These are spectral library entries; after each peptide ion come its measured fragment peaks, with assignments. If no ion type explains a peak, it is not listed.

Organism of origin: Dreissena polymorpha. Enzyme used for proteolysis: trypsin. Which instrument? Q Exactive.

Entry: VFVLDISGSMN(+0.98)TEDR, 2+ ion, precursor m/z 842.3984
	120.081 / 360 [immonium F]
	158.092 / 39 [y1-NH3]
	175.119 / 350 [y1]
	201.123 / 62 [IS internal]
	219.149 / 552 [a2]
	229.118 / 55 [LD internal]
	247.144 / 999 [b2]
	290.147 / 101 [y2]
	328.187 / 205 [VLD internal]
	342.203 / 33 [LDI internal]
	346.212 / 334 [b3]
	360.227 / 46 [FVL internal]
	419.187 / 17 [y3]
	475.255 / 109 [FVLD internal]
	520.237 / 252 [y4]
	574.326 / 63 [b5]
	635.258 / 64 [y5]
	766.307 / 54 [y6]
	853.333 / 107 [y7]
	910.356 / 344 [y8]
	979.371 / 65 [y9-H2O]
	997.389 / 780 [y9]
	1110.474 / 398 [y10]
	1207.495 / 19 [y11-H2O]
	1208.480 / 18 [y11-NH3]
	1225.497 / 491 [y11]
	1338.585 / 399 [y12]
	1437.644 / 143 [y13]
Estimated confidence: high, 99%